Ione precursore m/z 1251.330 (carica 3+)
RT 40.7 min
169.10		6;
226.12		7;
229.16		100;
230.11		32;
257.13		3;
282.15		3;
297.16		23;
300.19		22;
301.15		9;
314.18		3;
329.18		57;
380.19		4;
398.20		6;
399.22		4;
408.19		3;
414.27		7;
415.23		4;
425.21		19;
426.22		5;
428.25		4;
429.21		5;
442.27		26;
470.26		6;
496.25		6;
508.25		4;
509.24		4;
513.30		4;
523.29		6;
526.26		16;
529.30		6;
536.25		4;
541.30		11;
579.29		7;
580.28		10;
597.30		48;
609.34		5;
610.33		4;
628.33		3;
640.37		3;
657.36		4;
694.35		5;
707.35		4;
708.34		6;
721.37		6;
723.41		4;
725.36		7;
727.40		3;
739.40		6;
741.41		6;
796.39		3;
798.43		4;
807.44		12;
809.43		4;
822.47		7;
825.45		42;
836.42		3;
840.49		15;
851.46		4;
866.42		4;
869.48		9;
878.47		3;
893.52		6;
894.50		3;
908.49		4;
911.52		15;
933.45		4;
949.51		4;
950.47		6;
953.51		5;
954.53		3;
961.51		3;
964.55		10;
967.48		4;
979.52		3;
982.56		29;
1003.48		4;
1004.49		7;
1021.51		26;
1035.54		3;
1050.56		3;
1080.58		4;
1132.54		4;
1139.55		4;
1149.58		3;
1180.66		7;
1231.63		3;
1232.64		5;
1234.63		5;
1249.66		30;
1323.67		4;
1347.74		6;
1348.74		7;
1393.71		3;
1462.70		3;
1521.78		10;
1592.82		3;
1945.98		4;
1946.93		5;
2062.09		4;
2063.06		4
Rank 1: TQVIPTTVAAPTPAQAQITATGQQQPQAQPAQTQAPL
Probability correct: 99%
Alternative assignments: none
Modifications: none; Calculated monoisotopic mass: 3750.9541 Da; Backbone bonds with an ion: 18 of 36; Protein: Transcription initiation factor IIA subunit 1 (GTF2A1, P52655); Protein positions: 233-269; Taxon: Homo sapiens; Observed mass: 3750.968 Da; Order not shown by the fragments: T1-Q2, P5-T6, P11-T12, P13-A14, Q15-Q25, P26-A28, P30-A31, P36-L37
Peak annotations:
229.16,y2
300.19,y3
428.25,y4
529.30,y5
657.36,y6
825.45,y8
953.51,y9
1249.66,y12
230.11,b2
329.18,b3
442.27,b4
640.37,b6
741.41,b7
840.49,b8
911.52,b9
982.56,b10
1180.66,b12
1348.74,b14
807.44,y8-H2O
1232.64,y12-NH3
1945.98,y19-H2O
723.41,b7-H2O
822.47,b8-H2O
893.52,b9-H2O
894.50,b9-NH3
964.55,b10-H2O
414.27,a4
169.10,int. AP
226.12,int. QP
257.13,int. QQ
297.16,int. PAQ
301.15,int. AQT
398.20,int. TPAQ
399.22,int. PTTV
425.21,int. QPQA
429.21,int. AQTQ
470.26,int. PTTVA
496.25,int. PAQAQ
526.26,int. PAQTQ
541.30,int. PTTVAA
597.30,int. PAQTQA
609.34,int. PAQAQI

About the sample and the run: The sample under study is from Homo sapiens. Fragmentation was carried out by HCD.